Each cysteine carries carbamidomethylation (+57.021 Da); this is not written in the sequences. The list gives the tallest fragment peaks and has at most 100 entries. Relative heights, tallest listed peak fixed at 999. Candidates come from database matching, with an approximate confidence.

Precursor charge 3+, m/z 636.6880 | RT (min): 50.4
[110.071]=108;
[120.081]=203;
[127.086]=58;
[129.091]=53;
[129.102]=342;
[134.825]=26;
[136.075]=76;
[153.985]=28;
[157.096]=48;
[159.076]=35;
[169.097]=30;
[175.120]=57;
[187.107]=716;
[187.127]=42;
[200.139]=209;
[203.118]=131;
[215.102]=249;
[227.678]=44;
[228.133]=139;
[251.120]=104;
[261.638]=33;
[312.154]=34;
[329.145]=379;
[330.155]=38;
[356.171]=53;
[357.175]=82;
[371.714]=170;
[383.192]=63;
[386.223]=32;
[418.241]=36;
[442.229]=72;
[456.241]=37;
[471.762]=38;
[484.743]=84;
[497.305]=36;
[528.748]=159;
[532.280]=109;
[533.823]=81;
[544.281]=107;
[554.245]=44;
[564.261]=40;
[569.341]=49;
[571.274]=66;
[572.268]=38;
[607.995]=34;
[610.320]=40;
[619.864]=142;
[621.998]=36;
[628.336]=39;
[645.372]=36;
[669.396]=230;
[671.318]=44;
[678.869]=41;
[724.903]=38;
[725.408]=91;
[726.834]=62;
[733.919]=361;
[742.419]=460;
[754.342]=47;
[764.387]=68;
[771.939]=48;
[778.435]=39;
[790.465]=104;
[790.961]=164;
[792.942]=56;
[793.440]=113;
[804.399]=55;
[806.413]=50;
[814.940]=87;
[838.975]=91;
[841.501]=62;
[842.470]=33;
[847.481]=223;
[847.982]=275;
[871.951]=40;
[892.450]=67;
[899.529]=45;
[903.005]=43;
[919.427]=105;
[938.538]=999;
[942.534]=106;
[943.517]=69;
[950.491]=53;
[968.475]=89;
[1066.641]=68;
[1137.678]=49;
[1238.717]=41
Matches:
* DVNLEVTAKPVPLNSGVR (confidence 99%)
Modifications: none
Molecular formula: C83H142N24O27
Matched intensity: 66%
Cleavages seen: 14 of 17
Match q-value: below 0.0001
Source protein: N-myc-interactor (NMI, Q13287)
Residues: 130-147
Precursor neutral mass: 1907.042 Da
Order not fixed by the main ion series: D1-V2, S15-V17
Assignments:
* 938.538 = y9
* 187.107 = a2
* 742.419 = y7
* 329.145 = b3
* 733.919 = y14²⁺
* 129.102 = internal-GV-CO
* 847.982 = y16²⁺ M+1
* 215.102 = b2
* 669.396 = y13²⁺
* 847.481 = y16²⁺
* 200.139 = internal-AK
* 371.714 = y7²⁺
* 790.961 = y15²⁺ M+1
* 619.864 = y12²⁺
* 228.133 = internal-NL
* 532.280 = y5
* 790.465 = y15²⁺
* 725.408 = y7-NH3
* 838.975 = y16-NH3²⁺
* 357.175 = internal-NLE
* 533.823 = y10²⁺
* 442.229 = b4
* 1066.641 = y10
* 571.274 = b5
* 841.501 = y8
* 175.120 = y1
* 569.341 = y11²⁺
* 1137.678 = y11
* 157.096 = internal-GV
* 554.245 = b5-NH3
* 1238.717 = y12
* 628.336 = y6-NH3
* 724.903 = y14-H2O²⁺
* 418.241 = y4
* 645.372 = y6

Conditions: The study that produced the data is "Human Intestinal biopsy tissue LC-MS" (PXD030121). Biological source: Homo sapiens. Sample details: material: colon biopsy tissue; clinical group: severe ulcerative colitis; treatment: none (no infliximab history). Proteins were digested with trypsin. Fragmentation by HCD; spectra measured on Orbitrap Exploris 480.